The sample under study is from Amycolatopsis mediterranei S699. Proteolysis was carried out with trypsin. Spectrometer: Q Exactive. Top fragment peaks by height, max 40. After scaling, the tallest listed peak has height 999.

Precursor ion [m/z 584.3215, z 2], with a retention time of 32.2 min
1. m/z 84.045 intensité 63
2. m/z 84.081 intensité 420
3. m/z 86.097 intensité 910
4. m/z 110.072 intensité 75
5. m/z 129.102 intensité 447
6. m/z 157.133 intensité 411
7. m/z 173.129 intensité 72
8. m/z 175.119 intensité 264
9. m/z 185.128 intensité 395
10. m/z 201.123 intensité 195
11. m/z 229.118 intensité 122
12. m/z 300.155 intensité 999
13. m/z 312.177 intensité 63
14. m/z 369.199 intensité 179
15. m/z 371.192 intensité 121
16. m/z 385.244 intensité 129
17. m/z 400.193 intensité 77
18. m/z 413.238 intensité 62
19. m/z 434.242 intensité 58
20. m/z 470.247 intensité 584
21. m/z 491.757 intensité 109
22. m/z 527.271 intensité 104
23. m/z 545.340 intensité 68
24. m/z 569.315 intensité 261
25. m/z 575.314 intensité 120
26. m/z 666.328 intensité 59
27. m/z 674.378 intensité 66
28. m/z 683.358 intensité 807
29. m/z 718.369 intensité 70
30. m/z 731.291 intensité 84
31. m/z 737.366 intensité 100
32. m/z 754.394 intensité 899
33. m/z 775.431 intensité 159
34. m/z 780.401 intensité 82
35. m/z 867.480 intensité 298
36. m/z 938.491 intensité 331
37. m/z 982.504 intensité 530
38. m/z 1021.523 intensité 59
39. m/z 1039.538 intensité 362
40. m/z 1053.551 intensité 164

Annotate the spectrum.
175.119 y(1) +R; 545.340 y(5); 674.378 y(6) +E; 775.431 y(7) +T; 938.491 y(8) +Y; 1039.538 y(9) +T; 1021.523 y(9)-H2O; 575.314 precursor-H2O++; 84.045 immonium E-H2O; 84.081 immonium K-NH3; 86.097 immonium L/I

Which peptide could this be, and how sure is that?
{"KTYTESLIGR": "99%"}
Looks chimeric with: LADLANVTGHR, charge 2, m/z 583.82; its peaks: 185.128 b(2); 300.155 b(3); 312.177 y(2); 369.199 y(3); 413.238 b(4); 470.247 y(4); 569.315 y(5); 683.358 y(6); 754.394 y(7); 867.480 y(8); 982.504 y(9)